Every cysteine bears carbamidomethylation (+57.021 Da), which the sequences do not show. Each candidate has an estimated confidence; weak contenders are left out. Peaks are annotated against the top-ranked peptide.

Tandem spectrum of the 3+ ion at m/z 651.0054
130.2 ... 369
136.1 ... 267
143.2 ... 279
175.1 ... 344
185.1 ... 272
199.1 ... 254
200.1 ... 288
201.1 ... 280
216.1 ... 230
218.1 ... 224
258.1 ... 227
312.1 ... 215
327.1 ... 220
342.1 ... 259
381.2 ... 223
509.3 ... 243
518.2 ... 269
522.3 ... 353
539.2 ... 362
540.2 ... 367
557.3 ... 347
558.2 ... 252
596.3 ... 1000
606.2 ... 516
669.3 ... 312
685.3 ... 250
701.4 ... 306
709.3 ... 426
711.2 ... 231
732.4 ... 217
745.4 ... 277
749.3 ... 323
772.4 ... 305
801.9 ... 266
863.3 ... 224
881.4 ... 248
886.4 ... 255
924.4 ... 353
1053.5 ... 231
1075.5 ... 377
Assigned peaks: 136.1: immonium Y, 200.1: y(2)-H2O, 218.1: y(2), 381.2: y(3), 509.3: y(4), 518.2: y(9)-H2O 2+, 539.2: b(5)-H2O, 540.2: b(5)-NH3, 557.3: b(5), 596.3: y(5), 669.3: b(12)-H2O 2+, 709.3: y(6), 881.4: b(8)-NH3, 924.4: y(8), 1053.5: y(9)
Peptide: ISLENLEVESQISQYAK - confident
Modified residues: none
Formula: C85H139N21O31
Monoisotopic mass: 1949.9946 Da
Cleavages seen: 8 of 16
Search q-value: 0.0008
From protein: Uncharacterized protein (Tery_3997, Q10XK4)
Protein's organism: Trichodesmium erythraeum
Measured neutral mass: 1949.994 Da
Stretches of unproven order: I1-N5, L6-V8, S10-Q11, A16-K17

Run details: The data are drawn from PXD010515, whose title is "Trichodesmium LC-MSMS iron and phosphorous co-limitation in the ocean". organism=Trichodesmium erythraeum IMS101. Sample details: strain: IMS101. The proteins had been digested by trypsin. The mass spectrometer used for acquisition was Orbitrap Fusion. Expect fragment mass errors of up to 0.5 m/z.